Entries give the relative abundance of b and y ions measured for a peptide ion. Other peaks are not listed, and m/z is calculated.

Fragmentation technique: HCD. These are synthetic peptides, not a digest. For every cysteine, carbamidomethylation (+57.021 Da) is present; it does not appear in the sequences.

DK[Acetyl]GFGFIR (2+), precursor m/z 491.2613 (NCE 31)
m/z 175.12, i 7, assignment y1
m/z 286.14, i 8, assignment b2
m/z 288.20, i 4, assignment y2
m/z 343.16, i 6, assignment b3
m/z 433.75, i 7, assignment y7++
m/z 435.27, i 2, assignment y3
m/z 492.29, i 19, assignment y4
m/z 639.36, i 14, assignment y5
m/z 696.38, i 100, assignment y6
m/z 866.49, i 4, assignment y7

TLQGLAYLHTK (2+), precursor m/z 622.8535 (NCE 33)
m/z 147.11, i 11, assignment y1
m/z 215.14, i 41, assignment b2
m/z 248.16, i 26, assignment y2
m/z 331.19, i 2, assignment y5++
m/z 343.20, i 7, assignment b3
m/z 366.71, i 5, assignment y6++
m/z 385.22, i 68, assignment y3
m/z 400.22, i 11, assignment b4
m/z 423.25, i 2, assignment y7++
m/z 451.76, i 1, assignment y8++
m/z 498.30, i 33, assignment y4
m/z 513.30, i 2, assignment b5
m/z 515.79, i 6, assignment y9++
m/z 572.33, i 2, assignment y10++
m/z 584.34, i 1, assignment b6
m/z 661.37, i 44, assignment y5
m/z 732.40, i 63, assignment y6
m/z 747.40, i 4, assignment b7
m/z 845.49, i 20, assignment y7
m/z 902.51, i 100, assignment y8
m/z 1030.57, i 37, assignment y9
m/z 1143.65, i 2, assignment y10

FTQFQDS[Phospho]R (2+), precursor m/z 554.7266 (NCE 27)
m/z 175.12, i 16, assignment y1
m/z 249.12, i 55, assignment b2
m/z 342.12, i 14, assignment y2
m/z 377.18, i 24, assignment b3
m/z 430.67, i 10, assignment y6++
m/z 457.14, i 11, assignment y3
m/z 481.19, i 16, assignment y7++
m/z 585.20, i 8, assignment y4
m/z 732.27, i 100, assignment y5
m/z 860.33, i 18, assignment y6
m/z 961.38, i 17, assignment y7

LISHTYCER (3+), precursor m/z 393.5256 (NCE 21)
m/z 175.12, i 2, assignment y1
m/z 227.18, i 5, assignment b2
m/z 433.18, i 17, assignment y6++
m/z 464.19, i 6, assignment y3
m/z 476.70, i 100, assignment y7++
m/z 533.24, i 70, assignment y8++
m/z 627.26, i 9, assignment y4
m/z 728.30, i 21, assignment y5

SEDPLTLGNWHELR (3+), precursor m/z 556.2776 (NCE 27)
m/z 175.12, i 3, assignment y1
m/z 217.08, i 52, assignment b2
m/z 288.20, i 8, assignment y2
m/z 332.11, i 32, assignment b3
m/z 417.25, i 5, assignment y3
m/z 427.72, i 1, assignment y6++
m/z 429.16, i 2, assignment b4
m/z 456.23, i 13, assignment y7++
m/z 512.77, i 15, assignment y8++
m/z 542.25, i 1, assignment b5
m/z 554.30, i 9, assignment y4
m/z 563.29, i 40, assignment y9++
m/z 619.84, i 18, assignment y10++
m/z 668.36, i 100, assignment y11++
m/z 725.88, i 64, assignment y12++
m/z 740.38, i 4, assignment y5
m/z 790.40, i 2, assignment y13++
m/z 854.43, i 4, assignment y6
m/z 911.45, i 18, assignment y7
m/z 1024.53, i 9, assignment y8
m/z 1125.58, i 10, assignment y9
m/z 1238.66, i 1, assignment y10